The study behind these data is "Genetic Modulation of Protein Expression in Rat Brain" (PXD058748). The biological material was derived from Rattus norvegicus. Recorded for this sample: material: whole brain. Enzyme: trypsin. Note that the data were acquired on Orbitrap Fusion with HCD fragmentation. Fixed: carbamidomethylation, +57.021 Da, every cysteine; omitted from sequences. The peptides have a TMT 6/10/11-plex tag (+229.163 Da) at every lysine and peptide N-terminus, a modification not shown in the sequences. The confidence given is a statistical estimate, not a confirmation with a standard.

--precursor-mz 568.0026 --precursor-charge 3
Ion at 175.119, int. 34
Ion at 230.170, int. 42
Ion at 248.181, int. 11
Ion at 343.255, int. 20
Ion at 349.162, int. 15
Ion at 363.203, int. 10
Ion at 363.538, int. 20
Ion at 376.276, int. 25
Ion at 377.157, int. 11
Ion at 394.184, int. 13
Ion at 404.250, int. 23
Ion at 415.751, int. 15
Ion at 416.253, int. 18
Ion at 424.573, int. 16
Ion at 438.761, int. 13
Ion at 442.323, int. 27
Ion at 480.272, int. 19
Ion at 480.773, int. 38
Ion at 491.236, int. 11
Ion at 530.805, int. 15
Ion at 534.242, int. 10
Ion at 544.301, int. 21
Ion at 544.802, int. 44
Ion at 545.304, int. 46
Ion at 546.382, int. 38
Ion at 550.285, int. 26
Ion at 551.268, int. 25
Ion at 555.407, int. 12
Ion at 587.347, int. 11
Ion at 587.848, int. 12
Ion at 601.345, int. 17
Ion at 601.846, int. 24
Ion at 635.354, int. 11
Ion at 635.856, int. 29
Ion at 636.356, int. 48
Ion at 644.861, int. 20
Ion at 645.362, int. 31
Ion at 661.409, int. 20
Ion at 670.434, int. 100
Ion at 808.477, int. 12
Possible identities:
  LVLDHSFDGLK 0.99
Mods: only the fixed ones
Chemical formula: C73[13C]8H130N16[15N]2O21
Theoretical neutral mass: 1700.9867 Da
Precursor error: -0.4 ppm
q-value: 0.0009
Source protein: Rho guanine nucleotide exchange factor 28 (Arhgef28, P0C6P5)
Observed mass: 1700.986 Da
Fragment ions:
| m/z | ion |
|---|---|
| 230.170 | cleaved tag |
| 343.255 | b(1) |
| 376.276 | y(1) |
| 404.250 | b(5)^2 |
| 438.761 | b(6)-H2O^2 |
| 442.323 | b(2) |
| 546.382 | y(3) |
| 555.407 | b(3) |
| 661.409 | y(4) |
| 670.434 | b(4) |
| 808.477 | y(5) |